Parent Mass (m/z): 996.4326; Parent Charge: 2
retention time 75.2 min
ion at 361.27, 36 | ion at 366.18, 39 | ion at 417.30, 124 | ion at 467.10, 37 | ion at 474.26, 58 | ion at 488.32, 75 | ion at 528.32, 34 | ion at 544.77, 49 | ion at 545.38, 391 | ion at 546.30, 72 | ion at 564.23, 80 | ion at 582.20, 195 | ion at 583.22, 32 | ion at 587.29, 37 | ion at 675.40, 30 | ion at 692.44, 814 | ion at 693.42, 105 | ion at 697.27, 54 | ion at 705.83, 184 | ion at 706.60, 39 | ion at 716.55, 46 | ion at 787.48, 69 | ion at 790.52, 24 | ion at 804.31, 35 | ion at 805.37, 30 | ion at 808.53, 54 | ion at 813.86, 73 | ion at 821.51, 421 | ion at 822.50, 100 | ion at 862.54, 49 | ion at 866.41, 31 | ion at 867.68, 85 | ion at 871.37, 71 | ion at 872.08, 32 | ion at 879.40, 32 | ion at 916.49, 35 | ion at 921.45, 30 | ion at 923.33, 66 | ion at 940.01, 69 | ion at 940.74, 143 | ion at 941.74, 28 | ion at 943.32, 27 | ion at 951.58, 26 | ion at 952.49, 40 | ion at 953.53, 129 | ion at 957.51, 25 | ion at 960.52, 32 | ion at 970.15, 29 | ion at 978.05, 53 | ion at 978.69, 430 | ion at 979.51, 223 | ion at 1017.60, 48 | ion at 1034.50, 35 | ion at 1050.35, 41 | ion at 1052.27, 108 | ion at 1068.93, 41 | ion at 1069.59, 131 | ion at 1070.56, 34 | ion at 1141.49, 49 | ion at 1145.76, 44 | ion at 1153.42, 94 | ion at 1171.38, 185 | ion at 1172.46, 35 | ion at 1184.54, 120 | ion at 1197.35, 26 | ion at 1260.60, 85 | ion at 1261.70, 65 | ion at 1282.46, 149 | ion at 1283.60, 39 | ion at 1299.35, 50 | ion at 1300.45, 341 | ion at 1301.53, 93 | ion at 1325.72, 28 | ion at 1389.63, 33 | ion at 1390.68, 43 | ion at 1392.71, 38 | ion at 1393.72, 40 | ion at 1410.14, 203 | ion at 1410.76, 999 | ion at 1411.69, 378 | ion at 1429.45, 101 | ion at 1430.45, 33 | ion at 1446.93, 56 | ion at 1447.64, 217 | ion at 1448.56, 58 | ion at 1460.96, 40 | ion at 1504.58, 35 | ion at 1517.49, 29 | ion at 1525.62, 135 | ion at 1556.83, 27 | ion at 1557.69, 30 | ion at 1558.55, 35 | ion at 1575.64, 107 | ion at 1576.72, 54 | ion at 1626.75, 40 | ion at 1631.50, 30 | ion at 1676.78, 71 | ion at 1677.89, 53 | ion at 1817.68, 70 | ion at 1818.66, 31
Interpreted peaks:
y8	940.74
y9 +E	1069.59
y10 +D	1184.54
y12 +PE	1410.76
y12^2	705.83
y13 +D	1525.62
y14 +T	1626.75
b3 +SYD	366.18
b4 +T	467.10
b5 +D	582.20
b8 +PED	923.33
b9 +E	1052.27
y12-H2O	1392.71
y12-NH3	1393.72
b5-H2O	564.23
b9-H2O	1034.50
b5 isotope	583.22
y8 isotope	941.74
y9 isotope	1070.56
y12 isotope	1411.69
Sequence: SYDTDPEDELEFGANQR(+6.02) [99%]
Modifications: a heavy SILAC label on R17 | Formula: C77[13C]6H120N22O35 | Error: +0.9 ppm | Bonds covered: 6 of 16 | Protein match: Ino eighty subunit 1 (IES1, P43579) | Taxon: Saccharomyces cerevisiae | Observed mass: 1990.851 Da

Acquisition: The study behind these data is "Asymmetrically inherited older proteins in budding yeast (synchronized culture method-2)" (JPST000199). The biological material was derived from Saccharomyces cerevisiae. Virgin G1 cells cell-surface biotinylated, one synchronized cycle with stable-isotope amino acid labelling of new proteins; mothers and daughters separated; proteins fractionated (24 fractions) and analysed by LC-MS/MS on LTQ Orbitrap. Conditions of this sample: run type: fraction series; material: daughter cells; time: one synchronized cell cycle from virgin G1 cells; fraction: 1. Proteins were subjected to digestion with trypsin. Instrument of acquisition: LTQ Orbitrap. Expect fragment mass errors of up to 0.5 m/z.